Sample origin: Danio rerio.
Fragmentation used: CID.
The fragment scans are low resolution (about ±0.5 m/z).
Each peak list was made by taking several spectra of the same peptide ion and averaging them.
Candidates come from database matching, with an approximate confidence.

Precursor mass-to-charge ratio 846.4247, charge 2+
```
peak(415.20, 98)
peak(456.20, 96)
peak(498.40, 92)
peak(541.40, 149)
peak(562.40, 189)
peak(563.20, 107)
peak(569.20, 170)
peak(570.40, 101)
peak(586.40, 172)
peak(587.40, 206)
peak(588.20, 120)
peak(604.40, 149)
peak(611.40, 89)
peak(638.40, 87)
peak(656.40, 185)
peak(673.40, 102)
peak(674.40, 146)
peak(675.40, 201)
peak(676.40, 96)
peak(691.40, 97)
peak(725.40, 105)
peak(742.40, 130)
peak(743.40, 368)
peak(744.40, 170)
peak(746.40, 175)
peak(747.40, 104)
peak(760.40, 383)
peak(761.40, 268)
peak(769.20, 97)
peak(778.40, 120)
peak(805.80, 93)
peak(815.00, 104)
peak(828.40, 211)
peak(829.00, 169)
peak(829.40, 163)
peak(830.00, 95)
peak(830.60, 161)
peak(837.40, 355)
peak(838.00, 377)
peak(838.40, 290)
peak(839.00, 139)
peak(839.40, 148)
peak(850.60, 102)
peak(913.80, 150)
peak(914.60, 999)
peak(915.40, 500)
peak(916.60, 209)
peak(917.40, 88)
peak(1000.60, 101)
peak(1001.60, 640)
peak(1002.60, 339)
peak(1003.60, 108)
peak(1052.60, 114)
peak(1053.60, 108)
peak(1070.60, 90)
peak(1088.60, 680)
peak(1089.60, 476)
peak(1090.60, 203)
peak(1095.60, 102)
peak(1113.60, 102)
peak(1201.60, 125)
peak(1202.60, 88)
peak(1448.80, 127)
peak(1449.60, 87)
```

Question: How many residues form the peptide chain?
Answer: Its length is 17 residues.

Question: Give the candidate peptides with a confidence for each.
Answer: ATFGNLSSPAAIM[Oxidation]GNPK
Reliability: near certain
Close rivals: n/a

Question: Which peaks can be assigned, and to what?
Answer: 415.20 (y4+), 562.40 (y5+), 675.40 (y6+), 746.40 (y7+), 914.60 (y9+), 1001.60 (y10+), 1088.60 (y11+), 1201.60 (y12+), 604.40 (b6+), 691.40 (b7+), 778.40 (b8+), 1448.80 (b15+), 1070.60 (y11-H2O+), 586.40 (b6-H2O+), 587.40 (b6-NH3+), 673.40 (b7-H2O+), 674.40 (b7-NH3+), 1000.60 (b11-NH3+), 1113.60 (b12-NH3+), 760.40 (y15++ or b8-H2O+), 837.40 (prec-H2O++), 676.40 (y6+ isotope), 747.40 (y7+ isotope), 915.40 (y9+ isotope), 1002.60 (y10+ isotope), 1089.60 (y11+ isotope), 1202.60 (y12+ isotope)

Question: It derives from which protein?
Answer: Hemoglobin subunit beta-1 (ba1, Q90486), residues 44 to 60 (shared; other genes: 1).

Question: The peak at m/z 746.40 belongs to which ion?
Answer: The peak at m/z 746.40 is assigned to y7+, which represents the last 7 residues (AIMGNPK), charge 1+.

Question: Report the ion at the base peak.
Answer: The peak at m/z 914.60 is the ion y9+, which here means the last 9 residues (PAAIMGNPK), charge 1+.